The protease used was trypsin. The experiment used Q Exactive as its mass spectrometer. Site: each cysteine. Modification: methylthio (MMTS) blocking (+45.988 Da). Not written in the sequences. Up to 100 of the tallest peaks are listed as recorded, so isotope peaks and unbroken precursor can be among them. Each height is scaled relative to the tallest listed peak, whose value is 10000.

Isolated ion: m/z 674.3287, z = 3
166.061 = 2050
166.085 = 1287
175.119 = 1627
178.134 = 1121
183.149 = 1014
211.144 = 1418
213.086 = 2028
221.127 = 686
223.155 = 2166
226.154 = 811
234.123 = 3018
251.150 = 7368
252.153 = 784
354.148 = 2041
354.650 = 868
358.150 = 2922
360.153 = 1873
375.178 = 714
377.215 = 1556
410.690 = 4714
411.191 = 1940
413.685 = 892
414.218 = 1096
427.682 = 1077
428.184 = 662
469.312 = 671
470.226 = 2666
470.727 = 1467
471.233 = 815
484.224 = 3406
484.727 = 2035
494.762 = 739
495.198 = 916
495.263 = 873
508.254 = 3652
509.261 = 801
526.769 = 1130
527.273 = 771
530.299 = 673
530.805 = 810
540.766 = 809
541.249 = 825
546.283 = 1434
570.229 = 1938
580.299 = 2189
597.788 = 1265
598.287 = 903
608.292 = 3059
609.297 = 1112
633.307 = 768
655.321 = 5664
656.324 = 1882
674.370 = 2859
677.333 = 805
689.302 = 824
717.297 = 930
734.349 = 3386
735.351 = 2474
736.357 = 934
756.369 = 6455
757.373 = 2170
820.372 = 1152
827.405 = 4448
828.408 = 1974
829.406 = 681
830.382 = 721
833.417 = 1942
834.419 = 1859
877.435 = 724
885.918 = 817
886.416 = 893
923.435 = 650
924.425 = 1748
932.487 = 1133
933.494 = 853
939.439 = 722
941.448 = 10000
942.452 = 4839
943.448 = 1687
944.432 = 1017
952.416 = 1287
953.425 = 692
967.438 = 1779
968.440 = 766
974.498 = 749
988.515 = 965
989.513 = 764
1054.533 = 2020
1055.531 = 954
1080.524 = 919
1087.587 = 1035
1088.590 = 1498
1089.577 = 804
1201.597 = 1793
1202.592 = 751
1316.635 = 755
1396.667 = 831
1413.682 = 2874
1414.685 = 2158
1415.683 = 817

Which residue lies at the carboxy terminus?
Arginine (R).

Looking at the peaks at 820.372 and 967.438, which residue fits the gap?
Measured gap 147.066 versus residue mass 147.068: a match to phenylalanine (F).

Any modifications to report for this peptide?
None.

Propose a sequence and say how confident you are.
LHYGHPDFINATFMTTR
P(correct): 0.99

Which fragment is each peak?
175.12 y_1, 377.22 y_3, 508.25 y_4, 655.32 y_5, 756.37 y_6, 827.41 y_7, 941.45 y_8, 1054.53 y_9, 1201.60 y_10, 1316.64 y_11, 1413.68 y_12, 885.92 y_15 2+, 251.15 b_2, 414.22 b_3, 608.29 b_5, 820.37 b_7, 410.69 b_7 2+, 967.44 b_8, 484.22 b_8 2+, 1080.52 b_9, 540.77 b_9 2+, 597.79 b_10 2+, 633.31 b_11 2+, 923.44 y_8-H2O, 924.43 y_8-NH3, 223.16 a_2, 580.30 a_5, 939.44 a_8, 213.09 int PD, 358.15 int HYG, 360.15 int PDF, 252.15 b_2 13C, 411.19 b_7 2+ 13C, 484.73 b_8 2+ 13C, 509.26 y_4 13C, 598.29 b_10 2+ 13C, 609.30 b_5 13C, 656.32 y_5 13C, 757.37 y_6 13C, 828.41 y_7 13C, 829.41 y_7 13C2, 886.42 y_15 2+ 13C, 942.45 y_8 13C, 943.45 y_8 13C2, 968.44 b_8 13C, 1055.53 y_9 13C, 1202.59 y_10 13C, 1414.69 y_12 13C, 1415.68 y_12 13C2

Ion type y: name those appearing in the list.
y1, y3, y4, y5, y6, y7, y8, y9, y10, y11, y12 and y15.